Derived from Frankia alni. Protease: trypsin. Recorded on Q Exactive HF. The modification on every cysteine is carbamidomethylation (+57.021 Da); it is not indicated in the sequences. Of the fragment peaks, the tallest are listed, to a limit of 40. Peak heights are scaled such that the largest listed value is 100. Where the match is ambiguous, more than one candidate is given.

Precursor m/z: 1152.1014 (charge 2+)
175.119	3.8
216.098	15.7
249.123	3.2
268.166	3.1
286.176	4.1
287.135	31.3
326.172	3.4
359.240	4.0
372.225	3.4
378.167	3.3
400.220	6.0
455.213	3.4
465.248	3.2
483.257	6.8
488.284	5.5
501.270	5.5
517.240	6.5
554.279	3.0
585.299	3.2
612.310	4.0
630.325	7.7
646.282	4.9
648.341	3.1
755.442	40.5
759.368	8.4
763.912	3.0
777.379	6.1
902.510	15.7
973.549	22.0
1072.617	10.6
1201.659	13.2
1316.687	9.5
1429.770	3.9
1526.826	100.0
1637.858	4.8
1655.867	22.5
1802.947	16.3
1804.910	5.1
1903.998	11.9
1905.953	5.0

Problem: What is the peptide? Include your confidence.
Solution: SQALTFEPLDEVAFPAVELAR [99%]

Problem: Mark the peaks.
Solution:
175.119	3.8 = y1
216.098	15.7 = b2
249.123	3.2 = internal-TF
268.166	3.1 = internal-PAV
286.176	4.1 = internal-ALT
287.135	31.3 = b3
326.172	3.4 = internal-PLD
359.240	4.0 = y3
372.225	3.4 = a4
378.167	3.3 = internal-TFE
400.220	6.0 = b4
455.213	3.4 = internal-EPLD
465.248	3.2 = unassigned
483.257	6.8 = b5-H2O
488.284	5.5 = y4
501.270	5.5 = b5
517.240	6.5 = unassigned
554.279	3.0 = internal-PLDEV
585.299	3.2 = unassigned
612.310	4.0 = unassigned
630.325	7.7 = b6-H2O
646.282	4.9 = unassigned
648.341	3.1 = b6
755.442	40.5 = y7
759.368	8.4 = b7-H2O
763.912	3.0 = y14++
777.379	6.1 = b7
902.510	15.7 = y8
973.549	22.0 = y9
1072.617	10.6 = y10
1201.659	13.2 = y11
1316.687	9.5 = y12
1429.770	3.9 = y13
1526.826	100.0 = y14
1637.858	4.8 = y15-H2O
1655.867	22.5 = y15
1802.947	16.3 = y16
1804.910	5.1 = unassigned
1903.998	11.9 = y17
1905.953	5.0 = unassigned

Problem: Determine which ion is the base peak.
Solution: m/z 1526.826 is assigned as y14, that is, the last 14 residues (PLDEVAFPAVELAR), charge 1+.

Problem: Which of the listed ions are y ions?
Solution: y1, y3, y4, y7, y8, y9, y10, y11, y12, y13, y14, y15, y16 and y17.

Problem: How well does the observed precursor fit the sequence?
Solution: The error is +1.6 ppm relative to the theoretical m/z of 1152.0995.

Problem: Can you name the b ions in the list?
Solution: b2, b3, b4, b5, b6 and b7.